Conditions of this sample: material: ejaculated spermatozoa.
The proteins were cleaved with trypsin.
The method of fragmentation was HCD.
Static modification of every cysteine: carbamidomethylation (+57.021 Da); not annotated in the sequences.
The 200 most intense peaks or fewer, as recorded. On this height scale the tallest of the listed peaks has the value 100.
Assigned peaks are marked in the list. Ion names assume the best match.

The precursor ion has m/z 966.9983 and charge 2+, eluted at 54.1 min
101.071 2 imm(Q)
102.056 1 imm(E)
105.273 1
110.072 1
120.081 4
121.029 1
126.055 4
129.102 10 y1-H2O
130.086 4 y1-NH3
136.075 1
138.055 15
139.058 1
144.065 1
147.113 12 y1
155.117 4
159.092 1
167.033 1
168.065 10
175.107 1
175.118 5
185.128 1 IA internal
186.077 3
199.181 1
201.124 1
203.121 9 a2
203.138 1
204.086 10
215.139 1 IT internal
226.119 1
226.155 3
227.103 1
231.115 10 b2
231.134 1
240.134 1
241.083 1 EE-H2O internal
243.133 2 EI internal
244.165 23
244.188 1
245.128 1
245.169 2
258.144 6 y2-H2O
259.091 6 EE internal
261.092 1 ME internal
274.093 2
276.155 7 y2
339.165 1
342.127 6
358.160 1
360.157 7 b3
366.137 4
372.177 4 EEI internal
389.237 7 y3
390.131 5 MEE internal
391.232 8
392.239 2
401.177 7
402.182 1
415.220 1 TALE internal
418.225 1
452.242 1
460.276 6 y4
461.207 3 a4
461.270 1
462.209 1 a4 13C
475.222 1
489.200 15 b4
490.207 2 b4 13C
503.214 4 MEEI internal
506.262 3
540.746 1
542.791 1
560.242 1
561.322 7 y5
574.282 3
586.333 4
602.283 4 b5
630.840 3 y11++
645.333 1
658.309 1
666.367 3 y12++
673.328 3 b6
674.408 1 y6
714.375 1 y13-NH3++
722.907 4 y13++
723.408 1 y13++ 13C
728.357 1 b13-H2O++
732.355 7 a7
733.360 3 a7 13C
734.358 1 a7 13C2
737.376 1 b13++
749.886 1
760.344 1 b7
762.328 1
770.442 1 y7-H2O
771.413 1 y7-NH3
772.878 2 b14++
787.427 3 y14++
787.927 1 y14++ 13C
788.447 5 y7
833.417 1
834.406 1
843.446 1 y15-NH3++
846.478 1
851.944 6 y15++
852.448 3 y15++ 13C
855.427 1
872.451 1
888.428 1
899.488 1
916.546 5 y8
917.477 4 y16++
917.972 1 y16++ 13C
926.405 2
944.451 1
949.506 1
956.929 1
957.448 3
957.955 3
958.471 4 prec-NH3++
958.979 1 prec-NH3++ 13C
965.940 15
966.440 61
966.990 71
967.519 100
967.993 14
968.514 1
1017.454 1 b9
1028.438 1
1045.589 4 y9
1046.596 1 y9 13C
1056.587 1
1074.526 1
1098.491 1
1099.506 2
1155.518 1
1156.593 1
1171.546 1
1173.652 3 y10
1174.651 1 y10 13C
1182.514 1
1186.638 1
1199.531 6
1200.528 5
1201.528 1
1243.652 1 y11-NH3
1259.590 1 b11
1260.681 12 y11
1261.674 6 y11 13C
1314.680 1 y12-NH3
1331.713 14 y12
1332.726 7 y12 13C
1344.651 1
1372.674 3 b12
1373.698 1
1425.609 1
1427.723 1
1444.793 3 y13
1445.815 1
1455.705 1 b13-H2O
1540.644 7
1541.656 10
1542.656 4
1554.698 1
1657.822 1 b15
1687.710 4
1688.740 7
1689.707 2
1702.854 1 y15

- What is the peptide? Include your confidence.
    VMEEIASQEKNITALEK: 99%

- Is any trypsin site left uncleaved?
  Yes, 1: after K10.

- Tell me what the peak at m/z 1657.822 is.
  The peak at m/z 1657.822 is b15: the first 15 residues (VMEEIASQEKNITAL), charge 1+.

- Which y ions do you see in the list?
  y1, y2, y3, y4, y5, y6, y7, y8, y9, y10, y11, y12, y13, y14, y15 and y16.

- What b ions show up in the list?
  b2, b3, b4, b5, b6, b7, b9, b11, b12, b13, b14 and b15.